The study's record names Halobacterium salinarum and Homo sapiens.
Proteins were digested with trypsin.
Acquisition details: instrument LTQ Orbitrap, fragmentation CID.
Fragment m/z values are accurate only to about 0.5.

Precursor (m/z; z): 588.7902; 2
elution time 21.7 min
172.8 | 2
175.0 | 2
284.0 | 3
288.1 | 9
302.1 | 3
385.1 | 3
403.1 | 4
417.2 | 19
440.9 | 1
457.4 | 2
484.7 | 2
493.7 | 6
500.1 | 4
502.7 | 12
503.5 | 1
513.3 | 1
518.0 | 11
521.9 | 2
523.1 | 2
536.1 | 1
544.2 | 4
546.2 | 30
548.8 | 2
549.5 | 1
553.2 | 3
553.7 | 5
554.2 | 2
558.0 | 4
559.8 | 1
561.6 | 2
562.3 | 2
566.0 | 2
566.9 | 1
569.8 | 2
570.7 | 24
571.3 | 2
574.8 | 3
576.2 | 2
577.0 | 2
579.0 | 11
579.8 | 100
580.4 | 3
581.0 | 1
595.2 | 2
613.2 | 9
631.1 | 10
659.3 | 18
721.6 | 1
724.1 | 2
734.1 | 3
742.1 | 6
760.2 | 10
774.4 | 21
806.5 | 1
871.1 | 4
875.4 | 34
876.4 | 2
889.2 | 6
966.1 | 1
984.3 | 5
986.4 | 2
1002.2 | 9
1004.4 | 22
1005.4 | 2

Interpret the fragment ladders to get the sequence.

The neutral mass is 1175.566 Da for the 2+ precursor at m/z 588.7902.

Reading the y ions from the C-terminus, with water plus a proton (19.018) as the start:
y1 175.0: +156.0 = R
y2 288.1: +113.1 = L/I
y3 417.2: +129.1 = E
y4 546.2: +129.0 = E
y5 659.3: +113.1 = L/I
y6 774.4: +115.1 = D
y7 875.4: +101.0 = T
y8 1004.4: +129.0 = E
Final y -> MH+: 172.2 = a gap (could be A + T, or D + G, in either order)

b series, N-terminal end first, starting from the mass of a proton (1.007):
b? 302.1: +301.1 = a gap (could be D + W, in either order)
b? 403.1: +101.0 = T
b? 518.0: +114.9 = D
b? 631.1: +113.1 = L/I
b? 760.2: +129.1 = E
b? 889.2: +129.0 = E
b? 1002.2: +113.0 = L/I
Step from the last b ion to MH+ less water: 156.4 = R

Reading, N- to C-terminus: [gap 172.2]ETDLEELR (unresolved stretches are given as masses). L is written for L/I.

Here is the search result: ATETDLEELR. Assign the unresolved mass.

The gap of 172.2 is AT, calculated 172.085.
Total: 1175.567 Da calculated, 1175.566 Da from the precursor.

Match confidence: very high, 99%
Annotated peaks: 175.0 (y1), 288.1 (y2), 417.2 (y3), 546.2 (y4), 659.3 (y5), 774.4 (y6), 875.4 (y7), 1004.4 (y8), 502.7 (y8(2+)), 553.2 (y9(2+)), 302.1 (b3), 403.1 (b4), 518.0 (b5), 631.1 (b6), 760.2 (b7), 889.2 (b8), 1002.2 (b9), 986.4 (y8-H2O), 284.0 (b3-H2O), 385.1 (b4-H2O), 500.1 (b5-H2O), 613.2 (b6-H2O), 742.1 (b7-H2O), 871.1 (b8-H2O), 984.3 (b9-H2O), 579.8 (precursor-H2O(2+)), 876.4 (y7+i), 1005.4 (y8+i)